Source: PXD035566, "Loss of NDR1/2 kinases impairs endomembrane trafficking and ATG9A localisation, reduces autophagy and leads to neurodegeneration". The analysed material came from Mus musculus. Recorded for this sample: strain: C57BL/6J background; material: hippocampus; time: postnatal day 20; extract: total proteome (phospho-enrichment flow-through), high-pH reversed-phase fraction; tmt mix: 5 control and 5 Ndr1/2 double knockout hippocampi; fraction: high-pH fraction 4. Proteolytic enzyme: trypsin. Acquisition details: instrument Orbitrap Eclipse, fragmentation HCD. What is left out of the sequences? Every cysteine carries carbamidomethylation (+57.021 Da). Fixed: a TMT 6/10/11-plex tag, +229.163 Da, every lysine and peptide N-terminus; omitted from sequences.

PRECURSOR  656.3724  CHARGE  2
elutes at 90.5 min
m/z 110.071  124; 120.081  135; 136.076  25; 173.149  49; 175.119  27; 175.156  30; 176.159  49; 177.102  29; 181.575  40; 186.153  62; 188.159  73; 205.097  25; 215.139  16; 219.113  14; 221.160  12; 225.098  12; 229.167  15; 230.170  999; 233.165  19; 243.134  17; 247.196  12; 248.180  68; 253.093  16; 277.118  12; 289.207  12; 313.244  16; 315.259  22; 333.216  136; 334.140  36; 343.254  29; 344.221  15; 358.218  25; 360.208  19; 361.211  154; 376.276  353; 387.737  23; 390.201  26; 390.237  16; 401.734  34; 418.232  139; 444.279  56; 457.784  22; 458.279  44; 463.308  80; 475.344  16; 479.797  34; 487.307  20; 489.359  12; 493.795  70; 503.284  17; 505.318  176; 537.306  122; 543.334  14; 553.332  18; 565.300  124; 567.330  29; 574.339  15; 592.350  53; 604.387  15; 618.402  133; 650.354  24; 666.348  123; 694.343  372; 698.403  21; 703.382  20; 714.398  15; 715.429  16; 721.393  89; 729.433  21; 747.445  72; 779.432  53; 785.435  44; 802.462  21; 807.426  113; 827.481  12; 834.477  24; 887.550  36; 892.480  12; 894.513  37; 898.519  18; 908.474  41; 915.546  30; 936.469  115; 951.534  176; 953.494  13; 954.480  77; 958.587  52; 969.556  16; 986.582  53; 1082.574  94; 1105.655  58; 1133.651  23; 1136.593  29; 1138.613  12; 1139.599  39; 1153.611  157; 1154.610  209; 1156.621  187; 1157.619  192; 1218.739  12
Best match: MGFEIEK - 99%
Mods: only the fixed ones
Elemental formula: C54[13C]8H100N10[15N]2O16S
Error: -0.6 ppm
Intensity explained: 55%
Bond coverage: 6 of 6
From protein: Ataxin-10 (Atxn10, P28658)
Taxon: Mus musculus
Measured neutral mass: 1310.730 Da
Residues whose order the peaks leave open: none
Marked peaks:
120.081 → imm. F
230.170 → cleaved tag
333.216 → a1
334.140 → internal GFE
361.211 → b1
376.276 → y1
390.201 → internal FEI
390.237 → a2
418.232 → b2
487.307 → y2-18
505.318 → y2
537.306 → a3
565.300 → b3
618.402 → y3
666.348 → a4
694.343 → b4
729.433 → y4-18
747.445 → y4
779.432 → a5
807.426 → b5
894.513 → y5
908.474 → a6
936.469 → b6
951.534 → y6
Apparently also in the isolation window: LRSESIAFIEESK, 3+, precursor 656.38. Ions: y2 463.308, y3 592.350, b4 715.429, y4 721.393, b5 802.462, y5 834.477, b6 915.546, b7 986.582, b8 1133.651